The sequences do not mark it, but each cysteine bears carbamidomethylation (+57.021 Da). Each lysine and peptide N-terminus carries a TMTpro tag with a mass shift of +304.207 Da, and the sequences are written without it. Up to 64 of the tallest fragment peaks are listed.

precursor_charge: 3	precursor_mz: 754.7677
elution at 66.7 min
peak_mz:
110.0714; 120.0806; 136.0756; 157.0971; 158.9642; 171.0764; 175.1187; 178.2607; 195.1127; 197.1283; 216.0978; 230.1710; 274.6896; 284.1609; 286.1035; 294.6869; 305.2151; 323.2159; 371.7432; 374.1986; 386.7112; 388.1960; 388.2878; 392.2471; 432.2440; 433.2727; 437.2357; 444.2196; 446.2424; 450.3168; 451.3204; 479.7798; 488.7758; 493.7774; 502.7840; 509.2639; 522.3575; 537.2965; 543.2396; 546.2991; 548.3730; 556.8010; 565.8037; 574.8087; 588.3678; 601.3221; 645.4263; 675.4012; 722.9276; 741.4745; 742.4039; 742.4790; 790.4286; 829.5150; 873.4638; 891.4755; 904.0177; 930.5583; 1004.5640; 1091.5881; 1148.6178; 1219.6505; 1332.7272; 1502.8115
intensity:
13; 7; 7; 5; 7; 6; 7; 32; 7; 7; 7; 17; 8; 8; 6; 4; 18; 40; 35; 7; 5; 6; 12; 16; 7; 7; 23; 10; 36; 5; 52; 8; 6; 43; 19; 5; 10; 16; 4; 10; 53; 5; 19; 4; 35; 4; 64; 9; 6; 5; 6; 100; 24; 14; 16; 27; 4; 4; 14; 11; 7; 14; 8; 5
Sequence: SPVSDTLSGALTSPPPK, probability 0.99
Chemical formula: C88[13C]14H170N20[15N]4O32; Error: +2.1 ppm; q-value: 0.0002; Residues the ladder does not order: P2-V3
Annotated peaks: y(4) at 742.4790, y(3) at 645.4263, y(2) at 548.3730, y(1) at 451.3204, y(3)^2 at 323.2159, y(4)^2 at 371.7432, b(3) at 588.3678, b(6) at 891.4755, b(5) at 790.4286, cleaved tag at 305.2151, b(6)-H2O at 873.4638, b(1) at 392.2471, b(7) at 1004.5640, y(5) at 829.5150, b(10) at 1219.6505, b(8) at 1091.5881, b(4) at 675.4012, y(2)^2 at 274.6896, int. PVS at 284.1609, b(11) at 1332.7272, int. SGA at 216.0978, b(9) at 1148.6178, int. PP at 195.1127, int. PV at 197.1283, b(13)-H2O at 1502.8115, y(6) at 930.5583

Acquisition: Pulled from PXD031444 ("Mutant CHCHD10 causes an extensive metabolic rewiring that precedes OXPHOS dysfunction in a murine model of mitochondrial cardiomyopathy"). The sample was obtained from Mus musculus. Proteins were subjected to digestion with trypsin. Instrument and fragmentation method: Orbitrap Fusion Lumos, HCD.